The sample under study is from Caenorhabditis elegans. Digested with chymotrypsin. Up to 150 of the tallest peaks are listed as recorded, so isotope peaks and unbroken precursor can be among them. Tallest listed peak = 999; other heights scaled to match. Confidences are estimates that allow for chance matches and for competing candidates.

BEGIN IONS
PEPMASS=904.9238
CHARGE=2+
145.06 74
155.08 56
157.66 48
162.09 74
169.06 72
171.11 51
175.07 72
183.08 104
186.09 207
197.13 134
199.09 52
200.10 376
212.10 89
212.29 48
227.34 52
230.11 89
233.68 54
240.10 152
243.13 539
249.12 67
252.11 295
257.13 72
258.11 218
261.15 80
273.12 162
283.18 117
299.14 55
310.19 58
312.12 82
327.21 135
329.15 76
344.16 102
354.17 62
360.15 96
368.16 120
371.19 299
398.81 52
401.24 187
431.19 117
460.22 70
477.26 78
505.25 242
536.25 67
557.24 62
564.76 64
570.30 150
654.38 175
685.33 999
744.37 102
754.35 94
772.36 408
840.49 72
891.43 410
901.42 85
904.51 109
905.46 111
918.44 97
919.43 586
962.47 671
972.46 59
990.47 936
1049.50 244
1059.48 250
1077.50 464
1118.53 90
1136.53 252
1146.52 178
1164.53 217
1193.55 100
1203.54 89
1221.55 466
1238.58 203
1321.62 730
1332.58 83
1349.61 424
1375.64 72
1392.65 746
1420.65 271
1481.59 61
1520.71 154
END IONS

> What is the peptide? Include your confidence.
AVRNEDSFASSGQAQEL
ID confidence: confident
Other candidates: n/a

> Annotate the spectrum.
internal SG	145.06
b2	171.11
internal SS	175.07
internal GQ	186.09
internal QA	200.10
internal QE-CO	230.11
internal QE-H2O	240.10
y2-H2O	243.13
internal GQA	257.13
internal QE	258.11
y2	261.15
internal SGQ	273.12
b3-NH3	310.19
b3	327.21
internal AQE	329.15
internal SGQA	344.16
internal SSGQ	360.15
y3-H2O	371.19
b8 2+	460.22
b5	570.30
b6	685.33
a7	744.37
b7-H2O	754.35
b7	772.36
a8	891.43
b8-H2O	901.42
b8	919.43
a9	962.47
b9-H2O	972.46
b9	990.47
a10	1049.50
b10-H2O	1059.48
b10	1077.50
a11	1136.53
b11-H2O	1146.52
b11	1164.53
a12	1193.55
b12-H2O	1203.54
b12	1221.55
a13	1321.62
b13-NH3	1332.58
b13	1349.61
a14	1392.65
b14	1420.65

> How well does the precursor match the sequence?
Theoretical m/z 904.9241; mass error -0.3 ppm.